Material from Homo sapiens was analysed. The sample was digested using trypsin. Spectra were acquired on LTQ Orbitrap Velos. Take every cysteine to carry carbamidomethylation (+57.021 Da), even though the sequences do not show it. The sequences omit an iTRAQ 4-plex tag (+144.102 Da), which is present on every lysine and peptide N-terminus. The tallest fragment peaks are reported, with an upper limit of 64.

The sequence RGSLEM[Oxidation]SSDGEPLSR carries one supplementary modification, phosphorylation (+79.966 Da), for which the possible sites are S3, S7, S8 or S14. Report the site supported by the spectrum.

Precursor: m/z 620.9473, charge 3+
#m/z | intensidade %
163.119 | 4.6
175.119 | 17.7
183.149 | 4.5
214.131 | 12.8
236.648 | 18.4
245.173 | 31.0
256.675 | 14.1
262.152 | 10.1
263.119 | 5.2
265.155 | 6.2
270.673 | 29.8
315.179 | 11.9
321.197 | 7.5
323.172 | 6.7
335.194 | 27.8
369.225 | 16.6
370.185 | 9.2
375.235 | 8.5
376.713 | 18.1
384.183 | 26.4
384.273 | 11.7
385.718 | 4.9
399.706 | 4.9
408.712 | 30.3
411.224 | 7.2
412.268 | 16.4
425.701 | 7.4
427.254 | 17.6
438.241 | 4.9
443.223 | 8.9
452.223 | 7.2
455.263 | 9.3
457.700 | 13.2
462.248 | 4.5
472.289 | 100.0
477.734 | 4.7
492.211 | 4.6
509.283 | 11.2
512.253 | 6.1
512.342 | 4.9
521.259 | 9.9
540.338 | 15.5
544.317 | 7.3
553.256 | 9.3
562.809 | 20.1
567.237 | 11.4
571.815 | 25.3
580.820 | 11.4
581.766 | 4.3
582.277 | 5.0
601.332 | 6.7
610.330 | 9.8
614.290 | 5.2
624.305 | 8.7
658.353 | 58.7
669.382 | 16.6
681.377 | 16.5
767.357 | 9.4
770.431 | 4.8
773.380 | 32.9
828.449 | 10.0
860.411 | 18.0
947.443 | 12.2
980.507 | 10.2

Localized to S3: RGS[Phospho]LEM[Oxidation]SSDGEPLSR. There is a fit between b5(2+) at 384.183, b6(2+) at 457.700 and y9 at 947.443 and S3, and none between b5(2+) at 384.183, b6(2+) at 457.700 and y9 at 947.443 and S7. The evidence from b5(2+) at 384.183, b6(2+) at 457.700 and y8 at 860.411 fits S3 and not S8. What is seen for y4 at 472.289, y6 at 658.353 and y7 at 773.380 fits S3 and does not fit S14.

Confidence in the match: 99%
Assigned peaks: 175.119 = y1, 262.152 = y2, 375.235 = y3, 472.289 = y4, 236.648 = y4(2+), 601.332 = y5, 658.353 = y6, 773.380 = y7, 860.411 = y8, 947.443 = y9, 263.119 = b3(2+), 767.357 = b5, 384.183 = b5(2+), 457.700 = b6(2+), 455.263 = y4-17, 427.254 = b3-98, 214.131 = b3-98(2+), 540.338 = b4-98, 270.673 = b4-98(2+), 669.382 = b5-98, 335.194 = b5-98(2+), 408.712 = b6-98(2+), 452.223 = b7-98(2+), 492.211 = b7-18(2+), 553.256 = b9-98(2+), 581.766 = b10-98(2+), 582.277 = b10-98(2+)+i